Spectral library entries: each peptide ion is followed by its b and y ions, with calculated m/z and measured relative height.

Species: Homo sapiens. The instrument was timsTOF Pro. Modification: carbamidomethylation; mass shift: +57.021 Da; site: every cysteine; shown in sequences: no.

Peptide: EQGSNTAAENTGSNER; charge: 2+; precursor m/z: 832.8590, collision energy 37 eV
1407.609 [42] [y14]
1263.556 [18] [y12]
1149.513 [27] [y11]
1048.465 [19] [y10]
977.428 [100] [y9]
906.391 [63] [y8]
888.369 [33] [b9]
777.349 [53] [y7]
759.327 [53] [b8]
688.290 [59] [b7]
663.306 [39] [y6]
562.258 [37] [y5]
516.205 [74] [b5]
505.237 [74] [y4]
418.204 [35] [y3]

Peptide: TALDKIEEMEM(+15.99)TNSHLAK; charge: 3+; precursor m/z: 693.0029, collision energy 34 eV
1046.494 [31] [y9]
1031.508 [33] [b9]
988.477 [34] [y17^2]
952.958 [22] [y16^2]
917.451 [36] [y8]
900.467 [73] [b8]
896.416 [38] [y15^2]
771.425 [27] [b7]
770.416 [40] [y7]
669.368 [28] [y6]
642.382 [45] [b6]
555.325 [18] [y5]
468.293 [100] [y4]
331.234 [50] [y3]

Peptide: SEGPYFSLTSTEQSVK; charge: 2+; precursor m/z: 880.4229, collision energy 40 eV
1389.690 [34] [y12]
1226.626 [34] [y11]
1079.558 [51] [y10]
992.526 [15] [y9]
982.452 [45] [b9]
881.404 [100] [b8]
879.442 [52] [y8]
778.394 [49] [y7]
768.320 [50] [b7]
691.362 [61] [y6]
681.288 [39] [b6]
590.314 [33] [y5]
534.219 [64] [b5]
461.272 [51] [y4]
371.156 [40] [b4]
333.213 [61] [y3]

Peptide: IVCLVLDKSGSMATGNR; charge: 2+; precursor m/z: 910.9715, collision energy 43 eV
1335.669 [5] [y13]
1236.600 [38] [y12]
1123.516 [41] [y11]
1028.581 [36] [b9]
1008.489 [38] [y10]
813.454 [20] [b7]
793.362 [100] [y8]
649.309 [20] [y6]
585.343 [34] [b5]
486.274 [47] [b4]
373.190 [31] [b3]

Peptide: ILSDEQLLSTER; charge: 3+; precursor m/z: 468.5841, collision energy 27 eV
718.409 [62] [y6]
686.336 [78] [b6]
605.325 [100] [y5]
589.288 [67] [y10^2]
314.207 [96] [b3]

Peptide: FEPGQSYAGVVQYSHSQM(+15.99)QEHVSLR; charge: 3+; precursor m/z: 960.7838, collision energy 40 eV
1302.617 [32] [y23^2]
1161.550 [44] [y20^2]
1118.034 [53] [y19^2]
1036.503 [60] [y18^2]
1036.473 [72] [b10]
1000.984 [97] [y17^2]
880.384 [38] [b8]
869.397 [100] [b16^2]
868.464 [31] [y7]
740.405 [38] [y6]
727.844 [62] [y12^2]
611.362 [13] [y5]

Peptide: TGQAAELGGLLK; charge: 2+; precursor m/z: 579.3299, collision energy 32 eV
1056.605 [8] [y11]
999.583 [19] [y10]
898.463 [5] [b10]
871.525 [100] [y9]
800.488 [59] [y8]
785.379 [16] [b9]
729.451 [92] [y7]
671.336 [14] [b7]
600.408 [40] [y6]
558.252 [14] [b6]
487.324 [32] [y5]
430.302 [15] [y4]
429.209 [14] [b5]
373.281 [22] [y3]
358.172 [13] [b4]
287.135 [25] [b3]
260.197 [19] [y2]